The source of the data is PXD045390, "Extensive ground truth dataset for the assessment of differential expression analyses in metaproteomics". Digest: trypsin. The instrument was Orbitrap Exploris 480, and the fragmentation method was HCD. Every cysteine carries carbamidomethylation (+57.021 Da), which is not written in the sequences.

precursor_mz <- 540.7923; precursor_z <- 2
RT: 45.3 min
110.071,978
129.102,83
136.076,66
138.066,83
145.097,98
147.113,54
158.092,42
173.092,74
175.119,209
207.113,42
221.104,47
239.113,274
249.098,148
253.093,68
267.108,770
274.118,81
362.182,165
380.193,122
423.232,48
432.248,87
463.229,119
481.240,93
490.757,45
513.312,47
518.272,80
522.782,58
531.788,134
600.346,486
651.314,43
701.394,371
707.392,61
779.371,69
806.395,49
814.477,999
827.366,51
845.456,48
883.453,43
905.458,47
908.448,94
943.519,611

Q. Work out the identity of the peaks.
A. y1 175.119 | y6 600.346 | y7 701.394 | y8 814.477 | y9 943.519 | b2 267.108 | b3 380.193 | b4 481.240 | y1-NH3 158.092 | b2-H2O 249.098 | b3-H2O 362.182 | b4-H2O 463.229 | a2 239.113 | p-H2O²⁺ 531.788 | Imm-H 110.071

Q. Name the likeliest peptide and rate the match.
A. HELTPSGLAR - high, 99%